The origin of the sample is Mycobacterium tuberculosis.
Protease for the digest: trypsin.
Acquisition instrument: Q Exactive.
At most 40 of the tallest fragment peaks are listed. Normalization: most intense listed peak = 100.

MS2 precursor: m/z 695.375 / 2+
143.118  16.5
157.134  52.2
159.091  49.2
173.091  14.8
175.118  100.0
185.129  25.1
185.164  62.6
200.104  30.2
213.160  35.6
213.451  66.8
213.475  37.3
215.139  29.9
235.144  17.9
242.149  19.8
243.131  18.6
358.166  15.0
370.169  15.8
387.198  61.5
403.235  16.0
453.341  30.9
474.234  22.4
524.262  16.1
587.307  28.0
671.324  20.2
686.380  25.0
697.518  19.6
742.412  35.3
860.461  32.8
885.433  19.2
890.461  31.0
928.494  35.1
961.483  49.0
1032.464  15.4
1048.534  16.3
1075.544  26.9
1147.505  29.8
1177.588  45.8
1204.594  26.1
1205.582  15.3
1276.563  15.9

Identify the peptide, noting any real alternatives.
- VLEGTGFVISPDR | 99%

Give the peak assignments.
| m/z | ion |
|---|---|
| 175.118 | y1 |
| 387.198 | y3 |
| 474.234 | y4 |
| 587.307 | y5 |
| 686.380 | y6 |
| 890.461 | y8 |
| 1048.534 | y10 |
| 1177.588 | y11 |
| 213.160 | b2 |
| 370.169 | y3-NH3 |
| 185.164 | a2 |

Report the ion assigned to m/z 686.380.
The peak at m/z 686.380 belongs to y6, i.e. the last 6 residues (VISPDR), charge 1+.

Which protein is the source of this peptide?
Serine protease Rv3671c (Rv3671c, P9WHR9), residues 217 to 229.

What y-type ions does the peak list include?
y1, y3, y4, y5, y6, y8, y10 and y11.